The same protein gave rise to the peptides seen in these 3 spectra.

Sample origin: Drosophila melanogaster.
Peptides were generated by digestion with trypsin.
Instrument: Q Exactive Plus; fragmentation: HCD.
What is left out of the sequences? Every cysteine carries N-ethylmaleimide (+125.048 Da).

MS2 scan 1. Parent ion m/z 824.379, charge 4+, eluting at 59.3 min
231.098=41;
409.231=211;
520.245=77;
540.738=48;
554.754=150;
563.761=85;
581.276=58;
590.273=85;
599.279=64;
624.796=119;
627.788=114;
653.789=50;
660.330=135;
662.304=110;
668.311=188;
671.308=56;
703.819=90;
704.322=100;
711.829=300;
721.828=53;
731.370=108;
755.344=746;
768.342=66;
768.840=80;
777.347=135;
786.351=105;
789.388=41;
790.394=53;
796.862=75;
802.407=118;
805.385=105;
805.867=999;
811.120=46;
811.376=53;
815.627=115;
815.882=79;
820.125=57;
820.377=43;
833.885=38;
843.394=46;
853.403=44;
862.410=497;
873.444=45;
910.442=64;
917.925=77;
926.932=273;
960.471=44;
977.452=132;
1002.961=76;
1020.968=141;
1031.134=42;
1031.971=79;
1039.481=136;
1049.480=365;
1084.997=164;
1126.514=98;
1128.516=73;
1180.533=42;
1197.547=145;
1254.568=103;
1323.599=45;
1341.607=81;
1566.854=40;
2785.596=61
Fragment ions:
mz,ion
409.231,y3 +PHR
660.330,y6 +GGH
731.370,y7 +A
802.407,y8 +A
873.444,y9 +A
960.471,y10 +S
581.276,y12^2 +SN
624.796,y13^2 +S
668.311,y14^2 +S
711.829,y15^2 +S
755.344,y16^2 +S
805.867,y17^2 +T
862.410,y18^2 +L
926.932,y19^2 +E
977.452,y20^2 +T
1020.968,y21^2 +S
1049.480,y22^2 +G
1084.997,y23^2 +A
1128.516,y24^2 +S
910.442,b9
1039.481,b10 +E
520.245,b10^2
1126.514,b11 +S
563.761,b11^2
1197.547,b12 +A
599.279,b12^2
1254.568,b13 +G
627.788,b13^2
1341.607,b14 +S
671.308,b14^2
721.828,b15^2 +T
786.351,b16^2 +E
796.862,y17-H2O^2
853.403,y18-H2O^2
917.925,y19-H2O^2
554.754,b11-H2O^2
1180.533,b12-NH3
590.273,b12-H2O^2
1323.599,b14-H2O
662.304,b14-H2O^2
777.347,b16-H2O^2
833.885,b17-H2O^2
820.125,precursor-NH3^4
231.098,TE internal
820.377,precursor-NH3^4 13C
Shortlist:
#1 VSLQHSSGNESAGSTELTSSSSSNSAAAGGHPHR (confident, 99%)

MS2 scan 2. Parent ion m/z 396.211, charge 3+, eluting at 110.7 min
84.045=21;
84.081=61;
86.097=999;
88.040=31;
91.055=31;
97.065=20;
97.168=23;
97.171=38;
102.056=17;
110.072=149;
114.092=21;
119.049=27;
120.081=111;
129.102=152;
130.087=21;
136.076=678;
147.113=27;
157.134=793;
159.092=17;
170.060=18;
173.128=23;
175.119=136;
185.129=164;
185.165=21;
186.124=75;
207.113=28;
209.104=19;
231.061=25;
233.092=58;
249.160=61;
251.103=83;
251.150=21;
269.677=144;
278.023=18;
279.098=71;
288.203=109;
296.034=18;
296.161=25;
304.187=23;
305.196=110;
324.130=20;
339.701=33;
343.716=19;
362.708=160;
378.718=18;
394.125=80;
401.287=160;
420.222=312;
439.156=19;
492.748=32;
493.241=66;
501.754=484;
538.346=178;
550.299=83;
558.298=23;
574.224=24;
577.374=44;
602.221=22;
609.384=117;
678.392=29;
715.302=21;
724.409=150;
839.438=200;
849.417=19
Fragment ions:
mz,ion
175.119,y1 +R
288.203,y2 +L
401.287,y3 +L
538.346,y4 +H
269.677,y4^2
609.384,y5 +A
305.196,y5^2
724.409,y6 +D
362.708,y6^2
839.438,y7 +D
420.222,y7^2
501.754,y8^2 +Y
558.298,y9^2 +L
185.129,b2 +AL
492.748,y8-H2O^2
493.241,y8-NH3^2
157.134,a2
209.104,AH internal
231.061,DD internal
251.103,YD-CO internal
251.150,HL internal
279.098,YD internal
324.130,DAH internal
394.125,YDD internal
439.156,DDAH internal
86.097,imm L/I
88.040,imm D
110.072,imm H
136.076,imm Y
Shortlist:
#1 ALYDDAHLLR (confident, 99%)

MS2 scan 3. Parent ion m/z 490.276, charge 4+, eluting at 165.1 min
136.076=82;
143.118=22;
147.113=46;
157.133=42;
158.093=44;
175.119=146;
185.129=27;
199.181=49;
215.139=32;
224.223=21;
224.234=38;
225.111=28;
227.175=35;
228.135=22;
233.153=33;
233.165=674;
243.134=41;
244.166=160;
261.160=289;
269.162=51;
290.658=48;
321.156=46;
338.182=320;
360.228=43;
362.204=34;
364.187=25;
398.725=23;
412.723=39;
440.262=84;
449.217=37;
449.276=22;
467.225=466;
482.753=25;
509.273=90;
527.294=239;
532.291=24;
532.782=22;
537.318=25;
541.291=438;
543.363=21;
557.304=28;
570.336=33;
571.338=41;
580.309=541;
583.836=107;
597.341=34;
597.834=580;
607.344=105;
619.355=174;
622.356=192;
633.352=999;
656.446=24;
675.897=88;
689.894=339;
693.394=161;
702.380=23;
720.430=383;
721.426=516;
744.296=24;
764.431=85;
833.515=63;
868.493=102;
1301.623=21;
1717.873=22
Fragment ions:
mz,ion
175.119,y1 +R
338.182,y2 +Y
467.225,y3 +E
580.309,y4 +I
290.658,y4^2
693.394,y5 +L
764.431,y6 +A
412.723,b7^2
541.291,b10^2 +ASV
597.834,b11^2 +L
633.352,b12^2 +A
689.894,b13^2 +L
158.093,y1-NH3
321.156,y2-NH3
449.217,y3-H2O
225.111,y3-H2O^2
482.753,b9-H2O^2
532.291,b10-H2O^2
532.782,b10-NH3^2
143.118,a2
157.133,LA-CO internal
185.129,LA internal
199.181,LI-CO internal
215.139,IE-CO internal
227.175,LI internal
243.134,IE internal
136.076,imm Y
Shortlist:
#1 VADRRPEASVLALIEYR (confident, 99%)

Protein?
LD36178p (gig, Q7K0T0).